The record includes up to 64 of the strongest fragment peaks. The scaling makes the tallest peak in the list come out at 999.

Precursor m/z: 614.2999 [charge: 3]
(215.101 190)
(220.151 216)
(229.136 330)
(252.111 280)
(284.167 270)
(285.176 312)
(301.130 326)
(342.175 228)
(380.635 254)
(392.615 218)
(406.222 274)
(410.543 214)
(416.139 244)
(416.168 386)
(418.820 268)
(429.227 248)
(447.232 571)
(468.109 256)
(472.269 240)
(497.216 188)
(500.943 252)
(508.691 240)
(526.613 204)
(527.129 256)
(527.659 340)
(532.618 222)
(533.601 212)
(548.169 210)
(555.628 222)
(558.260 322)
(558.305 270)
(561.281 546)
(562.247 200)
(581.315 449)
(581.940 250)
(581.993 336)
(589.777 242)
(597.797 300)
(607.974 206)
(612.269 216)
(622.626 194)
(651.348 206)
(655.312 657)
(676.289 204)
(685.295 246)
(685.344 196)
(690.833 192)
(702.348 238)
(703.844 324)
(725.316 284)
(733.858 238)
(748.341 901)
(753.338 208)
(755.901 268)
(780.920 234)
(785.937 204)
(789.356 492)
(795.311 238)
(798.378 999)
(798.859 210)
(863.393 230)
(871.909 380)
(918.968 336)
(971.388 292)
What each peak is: y2 at 284.167 | y3 at 447.232 | y4 at 561.281 | y9++ at 597.797 | y10++ at 655.312 | y11++ at 690.833 | y12++ at 748.341 | y3-H2O at 429.227 | y13-NH3++ at 789.356 | b2-H2O at 229.136
ID: VFVDADKDNYLNYHK
P(correct): 0.99
Competing matches: none
Modified residues: none
Theoretical neutral mass: 1839.8792 Da
Mass error: -0.7 ppm
Intensity explained: 24%
Cleavages seen: 7 of 14
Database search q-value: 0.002
Precursor neutral mass: 1839.878 Da
Residues the ladder does not order: V1-V3, K7-L11, H14-K15

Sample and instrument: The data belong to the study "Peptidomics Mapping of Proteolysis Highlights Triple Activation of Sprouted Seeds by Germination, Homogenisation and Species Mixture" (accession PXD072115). The instrument was timsTOF Pro.